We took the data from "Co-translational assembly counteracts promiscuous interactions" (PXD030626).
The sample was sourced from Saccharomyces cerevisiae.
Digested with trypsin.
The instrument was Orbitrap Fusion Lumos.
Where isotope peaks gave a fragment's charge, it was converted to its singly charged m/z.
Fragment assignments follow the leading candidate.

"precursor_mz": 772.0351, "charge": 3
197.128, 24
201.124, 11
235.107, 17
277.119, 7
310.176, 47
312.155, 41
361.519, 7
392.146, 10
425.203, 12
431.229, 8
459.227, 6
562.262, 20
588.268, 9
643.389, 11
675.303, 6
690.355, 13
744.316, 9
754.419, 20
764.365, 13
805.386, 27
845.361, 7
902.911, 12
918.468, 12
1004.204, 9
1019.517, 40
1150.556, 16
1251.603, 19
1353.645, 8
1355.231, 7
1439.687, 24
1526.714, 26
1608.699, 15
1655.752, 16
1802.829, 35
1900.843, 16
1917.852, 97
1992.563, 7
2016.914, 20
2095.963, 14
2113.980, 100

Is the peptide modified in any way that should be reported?
No reportable modification.

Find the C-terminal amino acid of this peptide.
Lysine, written K.

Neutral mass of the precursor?
2313.083 Da, found by subtracting 1.00728 from the m/z and multiplying the difference by 3.

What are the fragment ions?
ion	m/z
y18	2113.980
y16	1917.852
y2	310.176
int(PVD)	312.155
y8	1019.517
y15	1802.829
y6	805.386
y13	1526.714
int(PV)	197.128
y12	1439.687
y17	2016.914
y4	562.262
y10	1251.603
y14	1655.752
y16-17	1900.843
y9	1150.556
y18-18	2095.963
y5	690.355
y3	425.203
y7	918.468
b2	201.124
int(DFE)	392.146
int(PVDFE)	588.268
int(FE)	277.119
int(PVDFES)	675.303
int(PVDF)	459.227

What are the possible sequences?
SLPVDFESSTTMTIDKHDYK
Confidence in the match: 99%
Not ruled out: n/a

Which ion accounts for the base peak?
The ion at m/z 2113.980 is y18, corresponding to the last 18 residues (PVDFESSTTMTIDKHDYK), charge 1+.